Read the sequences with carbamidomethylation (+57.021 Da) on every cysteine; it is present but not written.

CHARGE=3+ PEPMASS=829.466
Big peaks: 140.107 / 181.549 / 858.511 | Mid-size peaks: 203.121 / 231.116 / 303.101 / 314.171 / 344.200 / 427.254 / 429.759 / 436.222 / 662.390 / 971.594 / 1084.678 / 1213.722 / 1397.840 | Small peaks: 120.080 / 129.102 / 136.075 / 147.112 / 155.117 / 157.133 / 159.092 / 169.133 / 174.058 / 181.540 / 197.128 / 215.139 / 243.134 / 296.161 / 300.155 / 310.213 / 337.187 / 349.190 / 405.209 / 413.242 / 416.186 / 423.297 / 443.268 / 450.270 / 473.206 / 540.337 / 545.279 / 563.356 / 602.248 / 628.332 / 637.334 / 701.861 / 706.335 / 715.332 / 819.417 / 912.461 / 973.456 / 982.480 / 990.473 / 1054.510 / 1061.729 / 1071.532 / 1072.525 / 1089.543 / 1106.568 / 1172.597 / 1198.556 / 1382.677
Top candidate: VMLVNSMNTVK[+56.0262]ELLPVLISAMK
Reliability: fairly confident
Chemical formula: C111H196N26O31S3
Calculated monoisotopic mass: 2485.3722 Da
Cleavages seen: 13 of 21
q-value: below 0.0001
Protein: Vinculin (VCL, P18206)
Residues: 189-210
Taxon: Homo sapiens
Order not shown by the fragments: V1-M2, N5-T9, P15-V16, A20-M21
Marked peaks: 129.10 (y1-18), 147.11 (y1), 169.13 (internal PV-28), 197.13 (internal PV), 203.12 (a2), 215.14 (internal EL-28), 231.12 (b2), 243.13 (internal EL), 296.16 (internal K[+56.0262]E-18), 310.21 (internal LPV), 314.17 (internal K[+56.0262]E), 344.20 (b3), 349.19 (y3), 413.24 (internal VK[+56.0262]E), 423.30 (internal LLPV), 427.25 (internal K[+56.0262]EL), 429.76 (y8^2+), 436.22 (y4), 443.27 (b4), 540.34 (internal K[+56.0262]ELL), 628.33 (b11-18^2+), 637.33 (b11^2+), 662.39 (y6), 701.86 (b12^2+), 858.51 (y8), 971.59 (y9), 973.46 (b9-17), 990.47 (b9), 1071.53 (b10-18), 1072.53 (b10-17), 1084.68 (y10), 1089.54 (b10), 1213.72 (y11), 1397.84 (y12)

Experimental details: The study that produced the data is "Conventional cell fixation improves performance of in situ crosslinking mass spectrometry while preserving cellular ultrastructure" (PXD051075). Organisms in this study: Escherichia coli and Homo sapiens. Sample conditions: strain: A549; material: cells; treatment: no fixation; dose: 1 mM labeling reagent; time: 30 min labeling; medium: Ham's F-12K with 10% FBS. Digest: trypsin. MS2 spectra: HCD, acquired on Orbitrap Eclipse.